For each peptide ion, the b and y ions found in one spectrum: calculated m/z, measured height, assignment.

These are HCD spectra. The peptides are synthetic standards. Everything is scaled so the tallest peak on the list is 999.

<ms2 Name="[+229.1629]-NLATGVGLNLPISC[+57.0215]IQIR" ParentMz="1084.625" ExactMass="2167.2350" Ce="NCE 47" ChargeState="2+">
<masses>344.213 457.297 175.119 528.334 686.403 842.493 529.346 629.382 785.472 288.203 1069.620 416.262 986.545 689.376 776.408 955.577</masses>
<heights>999 370 240 240 150 120 110 90 90 50 50 40 40 20 20 20</heights>
<ann>"b1" "b2" "y1" "b3" "b5" "b7" "y4" "b4" "b6" "y2" "b9" "y3" "y8" "y5" "y6" "b8"</ann>
</ms2>

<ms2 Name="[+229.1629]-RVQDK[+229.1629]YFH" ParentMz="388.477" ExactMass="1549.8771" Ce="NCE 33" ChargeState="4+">
<masses>156.077 465.943 416.920 364.716 362.566 624.877 303.145 469.750 193.639 412.237 543.345 307.203 485.340 728.425</masses>
<heights>999 629 500 330 230 100 80 70 50 50 50 40 30 30</heights>
<ann>"y1" "b7^3+" "b6^3+" "b4^2+" "b5^3+" "b6^2+" "y2" "y5^2+" "b1^2+" "y4^2+" "b5^2+" "b3^2+" "b2" "b4"</ann>
</ms2>

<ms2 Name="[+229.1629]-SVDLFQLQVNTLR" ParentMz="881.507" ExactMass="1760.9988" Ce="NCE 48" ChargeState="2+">
<masses>531.298 644.382 317.202 175.119 791.450 919.509 416.271 288.203 503.294 1231.716 602.362 730.421 843.505 971.563 1032.593 1118.632</masses>
<heights>999 460 450 420 200 150 130 110 40 40 30 20 20 10 10 10</heights>
<ann>"b3" "b4" "b1" "y1" "b5" "b6" "b2" "y2" "y4" "y10" "y5" "y6" "y7" "y8" "b7" "y9"</ann>
</ms2>

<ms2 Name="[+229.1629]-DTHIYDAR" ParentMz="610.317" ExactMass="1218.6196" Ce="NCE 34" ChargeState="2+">
<masses>246.156 974.478 583.304 175.119 345.197 696.388 487.743 875.437 446.245 859.451 348.698 637.330 1045.515 361.183 523.261 524.246 774.389 430.229</masses>
<heights>999 470 140 130 100 90 70 70 50 40 30 30 30 20 20 20 20 10</heights>
<ann>"y2" "b6" "b3" "y1" "b1" "b4" "b6^2+" "y7" "b2" "b5" "b4^2+" "y5" "b7" "y3" "b7^2+" "y4" "y6" "b5^2+"</ann>
</ms2>

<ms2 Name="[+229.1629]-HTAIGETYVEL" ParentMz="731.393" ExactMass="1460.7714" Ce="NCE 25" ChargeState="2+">
<masses>470.258 551.790 601.324 665.846 1102.573 1201.641 652.398 939.510 838.462 419.735 261.145 539.314 360.213 709.419 367.229 523.276 468.277 1330.684 132.102 355.213 624.324</masses>
<heights>999 918 697 685 302 279 221 221 197 163 128 105 93 58 35 35 23 23 12 12 12</heights>
<ann>"b7^2+" "b8^2+" "b9^2+" "b10^2+" "b8" "b9" "b4" "b7" "b6" "b6^2+" "y2" "b3" "y3" "b5" "b1" "y4" "b2" "b10" "y1" "b5^2+" "y5"</ann>
</ms2>

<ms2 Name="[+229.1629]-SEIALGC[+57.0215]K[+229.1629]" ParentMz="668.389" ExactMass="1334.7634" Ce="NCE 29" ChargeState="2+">
<masses>593.328 777.449 743.450 446.245 559.329 630.366 706.412 890.533 1019.576 317.202 376.276 536.306 960.502</masses>
<heights>999 799 709 659 659 659 539 430 240 230 220 180 90</heights>
<ann>"y3" "y5" "b5" "b2" "b3" "b4" "y4" "y6" "y7" "b1" "y1" "y2" "b7"</ann>
</ms2>

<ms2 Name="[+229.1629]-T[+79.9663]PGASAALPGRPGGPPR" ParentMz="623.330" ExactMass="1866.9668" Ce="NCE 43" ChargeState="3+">
<masses>580.320 729.402 175.119 680.876 411.184 445.751 616.847 890.495 369.224 272.172 652.365 483.267 537.812 573.331 502.293 793.443 565.258 636.296 290.664 426.246 1074.617</masses>
<heights>999 979 789 480 460 330 240 240 210 180 170 160 150 140 120 110 90 80 70 70 60</heights>
<ann>"y6" "y16^2+" "y1" "y15^2+" "b1" "y9^2+" "y13^2+" "y9" "y3" "y2" "y14^2+" "y5" "y11^2+" "y12^2+" "y10^2+" "y8" "b3" "b4" "y6^2+" "y4" "y11"</ann>
</ms2>

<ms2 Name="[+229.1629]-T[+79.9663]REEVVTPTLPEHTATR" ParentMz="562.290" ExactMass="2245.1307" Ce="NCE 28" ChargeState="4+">
<masses>406.206 811.406 661.831 448.251 585.310 293.159 512.257 718.373 714.353 347.204 600.303 831.421 175.119 413.189 612.323 348.668 357.680 513.272 633.985 1023.507 1025.537 1122.590 411.184</masses>
<heights>999 490 330 270 270 250 210 150 110 90 70 70 50 50 50 40 30 20 20 20 20 20 10</heights>
<ann>"y7^2+" "y7" "b9^2+" "y4" "y5" "y5^2+" "b6^2+" "b10^2+" "y6" "y3" "b13^3+" "b12^2+" "y1" "b4^2+" "y11^2+" "b3^2+" "y6^2+" "y9^2+" "b14^3+" "b6" "y9" "y10" "b1"</ann>
</ms2>

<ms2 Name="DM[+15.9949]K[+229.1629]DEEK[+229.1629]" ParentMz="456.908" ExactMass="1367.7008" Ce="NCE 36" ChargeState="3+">
<masses>376.276 505.318 553.827 634.361 749.388 263.070 310.667 368.181</masses>
<heights>999 819 529 250 240 180 150 110</heights>
<ann>"y1" "y2" "y5^2+" "y3" "y4" "b2" "b3^2+" "b4^2+"</ann>
</ms2>

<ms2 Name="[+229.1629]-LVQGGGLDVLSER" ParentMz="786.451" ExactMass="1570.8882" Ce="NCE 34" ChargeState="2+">
<masses>603.346 343.254 442.323 175.119 969.557 1229.648 570.381 1002.521 1130.580 1068.625 741.446 1181.709 627.403 391.194 504.278 718.373 684.424 945.500 1397.784 304.162 854.530 888.479 1268.741 831.457</masses>
<heights>999 969 639 619 589 340 300 270 240 170 130 100 90 80 80 80 70 70 70 60 60 30 30 20</heights>
<ann>"y5" "b1" "b2" "y1" "b8" "y12" "b3" "y10" "y11" "b9" "b6" "b10" "b4" "y3" "y4" "y6" "b5" "y9" "b12" "y2" "b7" "y8" "b11" "y7"</ann>
</ms2>

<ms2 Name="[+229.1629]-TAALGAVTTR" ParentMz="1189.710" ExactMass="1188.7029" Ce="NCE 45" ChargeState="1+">
<masses>473.292 402.255 331.218 643.398 586.376 175.119 714.435 276.167 813.503</masses>
<heights>999 989 659 649 340 270 200 70 40</heights>
<ann>"b3" "b2" "b1" "b5" "b4" "y1" "b6" "y2" "b7"</ann>
</ms2>